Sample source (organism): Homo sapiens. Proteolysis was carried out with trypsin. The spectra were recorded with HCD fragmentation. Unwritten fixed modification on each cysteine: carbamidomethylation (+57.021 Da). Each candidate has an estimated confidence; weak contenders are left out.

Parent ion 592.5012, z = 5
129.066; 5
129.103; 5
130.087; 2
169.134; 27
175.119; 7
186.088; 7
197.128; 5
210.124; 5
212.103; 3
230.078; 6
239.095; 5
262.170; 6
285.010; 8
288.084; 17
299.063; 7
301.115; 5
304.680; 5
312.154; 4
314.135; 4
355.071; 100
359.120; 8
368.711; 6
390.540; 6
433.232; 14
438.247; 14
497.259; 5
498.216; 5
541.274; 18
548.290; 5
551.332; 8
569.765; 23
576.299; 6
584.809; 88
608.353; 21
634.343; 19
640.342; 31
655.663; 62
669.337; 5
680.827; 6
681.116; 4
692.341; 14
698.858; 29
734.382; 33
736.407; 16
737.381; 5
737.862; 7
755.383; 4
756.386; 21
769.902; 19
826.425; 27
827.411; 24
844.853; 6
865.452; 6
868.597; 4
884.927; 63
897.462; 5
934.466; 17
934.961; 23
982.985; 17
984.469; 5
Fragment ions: [(175.119, "y1 +R"), (584.809, "y9++"), (634.343, "y10++ +V"), (698.858, "y11++ +E"), (734.382, "y12++ +A"), (769.902, "y13++ +A"), (827.411, "y14++ +D"), (884.927, "y15++ +D"), (934.466, "y16++ +V"), (982.985, "y17++ +P"), (655.663, "y17+++"), (640.342, "y5-H2O"), (576.299, "y9-NH3++"), (210.124, "b2-H2O"), (169.134, "PV-CO internal"), (186.088, "GQ internal"), (197.128, "PV internal"), (212.103, "PN internal"), (312.154, "PVD internal"), (498.216, "PVDDA internal"), (934.961, "y16++ M+1")]
Matches:
1. [Acetyl]-GKPNIGQEQPVDDAAEVPQREPEKER, 90%
PTMs: acetylation on the N-terminus
Theoretical neutral mass: 2957.4479 Da
Cleavages seen: 10 of 25
Source protein: Protein OS-9 (OS9, Q13438)
Position in protein: 379-404
Organism: Homo sapiens
Measured neutral mass: 2957.470 Da
Order taken from the database: G1-Q9, P18-E25